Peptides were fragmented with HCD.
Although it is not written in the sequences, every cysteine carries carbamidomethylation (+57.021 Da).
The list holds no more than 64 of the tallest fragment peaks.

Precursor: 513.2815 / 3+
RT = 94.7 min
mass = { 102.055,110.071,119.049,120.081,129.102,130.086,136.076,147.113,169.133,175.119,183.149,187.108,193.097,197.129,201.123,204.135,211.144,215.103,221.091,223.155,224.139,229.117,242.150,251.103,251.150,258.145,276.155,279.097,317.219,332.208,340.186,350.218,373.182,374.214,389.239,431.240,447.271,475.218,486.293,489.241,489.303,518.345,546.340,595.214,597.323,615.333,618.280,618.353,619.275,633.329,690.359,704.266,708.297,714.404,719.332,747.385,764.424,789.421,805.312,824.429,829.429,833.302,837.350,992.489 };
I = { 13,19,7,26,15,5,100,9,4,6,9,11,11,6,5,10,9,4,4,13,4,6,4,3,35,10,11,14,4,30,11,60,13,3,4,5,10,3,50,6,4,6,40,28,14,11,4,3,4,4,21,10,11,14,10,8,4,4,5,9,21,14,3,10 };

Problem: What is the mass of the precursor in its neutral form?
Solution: 1536.823 Da, which is the difference m/z − 1.00728 multiplied by 3.

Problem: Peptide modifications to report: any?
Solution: No modification to report.

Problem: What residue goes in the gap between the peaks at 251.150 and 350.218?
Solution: Difference 99.068, in line with valine (V) (residue mass 99.068).

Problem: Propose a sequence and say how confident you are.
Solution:
  HLVPVYDVEPLEK (confidence 99%)

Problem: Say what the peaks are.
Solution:
Imm-Y	136.076
b3	350.218
y4	486.293
b5	546.340
b2	251.150
b3-H2O	332.208
y7	829.429
Imm-H	110.071
y1-H2O	129.102
y6	714.404
y5-H2O	597.323
int YD	279.097
Imm-E	102.055
a2	223.155
y5	615.333
int DV-CO	187.108
y2	276.155
int EPL	340.186
y2-H2O	258.145
b4	447.271
y8	992.489
int PL	211.144
b7	824.429
y1	147.113
int PL-CO	183.149
a5	518.345
int VP	197.129
int VE	229.117
y1-NH3	130.086
int VE-CO	201.123
y3	389.239
int DV	215.103
int VP-CO	169.133
b4²⁺	224.139
int YD-CO	251.103
int PVYD	475.218

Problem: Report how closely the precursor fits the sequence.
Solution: Theoretical m/z 513.2802; mass error +2.5 ppm.

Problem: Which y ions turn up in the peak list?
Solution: y1, y2, y3, y4, y5, y6, y7 and y8.

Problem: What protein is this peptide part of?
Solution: Pre-mRNA-processing-splicing factor 8 (PRPF8, Q6P2Q9), residues 904 to 916.